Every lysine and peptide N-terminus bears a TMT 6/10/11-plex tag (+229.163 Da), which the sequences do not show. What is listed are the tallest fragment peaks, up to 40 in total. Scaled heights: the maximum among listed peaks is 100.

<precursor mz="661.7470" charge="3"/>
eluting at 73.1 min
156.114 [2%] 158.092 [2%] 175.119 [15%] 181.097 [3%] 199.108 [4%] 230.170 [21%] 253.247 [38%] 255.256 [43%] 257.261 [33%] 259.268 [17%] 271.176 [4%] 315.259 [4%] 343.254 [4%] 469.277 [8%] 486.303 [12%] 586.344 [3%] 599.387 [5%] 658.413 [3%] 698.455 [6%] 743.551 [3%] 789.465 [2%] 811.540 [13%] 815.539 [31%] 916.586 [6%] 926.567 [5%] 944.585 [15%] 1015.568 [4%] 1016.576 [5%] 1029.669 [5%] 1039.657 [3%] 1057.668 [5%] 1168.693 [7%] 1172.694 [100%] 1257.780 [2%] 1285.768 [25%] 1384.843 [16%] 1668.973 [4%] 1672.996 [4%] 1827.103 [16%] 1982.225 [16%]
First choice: LKDELDIVIPTIR [99%]
Calculated mass: 1982.2182 Da
Matched intensity: 62%
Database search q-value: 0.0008
Specificity: one end was not made by the enzyme
Order not shown by the fragments: K2-D3, P10-I12
Labelled peaks: y1-NH3 158.092, y1 175.119, int(PT-H2O) 181.097, int(PT) 199.108, whole tag 230.170, y2-NH3 271.176, a1 315.259, b1 343.254, y4-NH3 469.277, y4 486.303, y5 599.387, y6 698.455, y7 811.540, b3 815.539, a4 916.586, y8 926.567, b4 944.585, a5 1029.669, y9 1039.657, b5 1057.668, y10 1168.693, b6 1172.694, a7 1257.780, b7 1285.768, b8 1384.843

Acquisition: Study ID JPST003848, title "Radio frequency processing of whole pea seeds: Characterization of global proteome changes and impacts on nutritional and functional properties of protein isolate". The biological source of the sample is Lathyrus oleraceus subsp. oleraceus. The sample: material: seed protein isolate. Proteolysis: trypsin. The peptides were measured on Q Exactive.